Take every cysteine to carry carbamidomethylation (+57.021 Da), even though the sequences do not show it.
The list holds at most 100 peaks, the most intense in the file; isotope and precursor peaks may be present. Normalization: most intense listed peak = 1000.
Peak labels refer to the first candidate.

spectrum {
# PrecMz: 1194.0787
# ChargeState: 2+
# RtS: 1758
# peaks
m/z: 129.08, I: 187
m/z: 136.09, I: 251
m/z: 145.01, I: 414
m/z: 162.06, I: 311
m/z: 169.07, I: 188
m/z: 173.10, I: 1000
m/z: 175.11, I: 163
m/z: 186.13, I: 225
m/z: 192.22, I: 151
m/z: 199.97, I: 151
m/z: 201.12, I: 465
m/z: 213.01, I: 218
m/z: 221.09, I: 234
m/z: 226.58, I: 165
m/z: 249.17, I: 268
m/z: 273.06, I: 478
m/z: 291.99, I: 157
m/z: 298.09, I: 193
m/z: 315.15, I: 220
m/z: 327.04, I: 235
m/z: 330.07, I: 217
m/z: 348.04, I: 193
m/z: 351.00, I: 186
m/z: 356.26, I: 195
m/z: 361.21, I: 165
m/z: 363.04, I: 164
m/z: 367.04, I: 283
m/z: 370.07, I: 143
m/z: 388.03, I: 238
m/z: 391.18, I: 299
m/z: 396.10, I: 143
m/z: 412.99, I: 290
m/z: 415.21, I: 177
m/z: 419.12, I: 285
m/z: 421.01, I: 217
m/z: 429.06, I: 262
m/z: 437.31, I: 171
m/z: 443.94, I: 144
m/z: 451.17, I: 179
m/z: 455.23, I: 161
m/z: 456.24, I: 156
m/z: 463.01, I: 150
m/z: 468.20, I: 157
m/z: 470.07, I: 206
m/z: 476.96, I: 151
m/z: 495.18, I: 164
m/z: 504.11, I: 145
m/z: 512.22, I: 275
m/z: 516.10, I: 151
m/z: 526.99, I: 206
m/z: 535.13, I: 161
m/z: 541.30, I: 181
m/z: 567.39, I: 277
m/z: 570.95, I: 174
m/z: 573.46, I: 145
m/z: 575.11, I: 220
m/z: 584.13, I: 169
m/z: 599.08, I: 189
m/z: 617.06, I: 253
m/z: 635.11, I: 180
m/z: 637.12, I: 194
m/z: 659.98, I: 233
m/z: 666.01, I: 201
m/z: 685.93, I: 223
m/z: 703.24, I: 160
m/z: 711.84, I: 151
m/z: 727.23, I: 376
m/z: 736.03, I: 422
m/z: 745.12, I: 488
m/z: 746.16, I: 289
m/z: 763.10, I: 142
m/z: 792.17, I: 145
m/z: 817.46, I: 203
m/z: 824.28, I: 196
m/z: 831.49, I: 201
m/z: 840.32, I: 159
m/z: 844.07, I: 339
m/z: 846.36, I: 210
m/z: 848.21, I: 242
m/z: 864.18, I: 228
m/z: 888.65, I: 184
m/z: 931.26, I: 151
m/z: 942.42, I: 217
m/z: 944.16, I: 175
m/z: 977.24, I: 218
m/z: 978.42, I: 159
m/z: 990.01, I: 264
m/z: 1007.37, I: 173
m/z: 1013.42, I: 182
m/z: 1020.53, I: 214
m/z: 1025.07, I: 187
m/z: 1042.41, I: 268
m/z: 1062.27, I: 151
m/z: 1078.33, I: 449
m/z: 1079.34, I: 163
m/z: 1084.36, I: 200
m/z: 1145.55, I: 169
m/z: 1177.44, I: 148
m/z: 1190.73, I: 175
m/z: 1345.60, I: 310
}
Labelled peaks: 136.09 -> Y immonium; 175.11 -> y1; 221.09 -> a2; 249.17 -> b2; 361.21 -> y3; 451.17 -> b4; 637.12 -> y5; 736.03 -> y6; 846.36 -> y7-H2O; 864.18 -> y7; 977.24 -> y8; 978.42 -> y8 isotope; 1042.41 -> b9; 1078.33 -> y9; 1079.34 -> y9 isotope; 1177.44 -> y10; 1345.60 -> y12
Best candidate: TFTTYADNQPAVTIQVFEGER
Chance of being right: 90%
PTMs: none; Chemical formula: C106H159N27O36; Precursor error: -0.5 ppm; Share of listed intensity explained: 18%; Bonds covered: 11 of 20; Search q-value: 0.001; Protein: Heat shock protein 68 (Hsp68, O97125); Location: 425-445; Organism: Drosophila melanogaster; Order not shown by the fragments: T1-F2, Y5-Q9, P10-A11, F17-E18, G19-E20

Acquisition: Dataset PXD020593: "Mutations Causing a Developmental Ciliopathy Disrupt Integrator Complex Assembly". The study's record names Drosophila melanogaster and Homo sapiens. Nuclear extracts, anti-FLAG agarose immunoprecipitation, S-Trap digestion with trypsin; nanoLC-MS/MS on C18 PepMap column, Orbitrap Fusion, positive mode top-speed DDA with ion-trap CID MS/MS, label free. Sample details: strain: S2. Digestion enzyme: trypsin. Mass spectrometer: Orbitrap Fusion. Expect fragment mass errors of up to 0.5 m/z.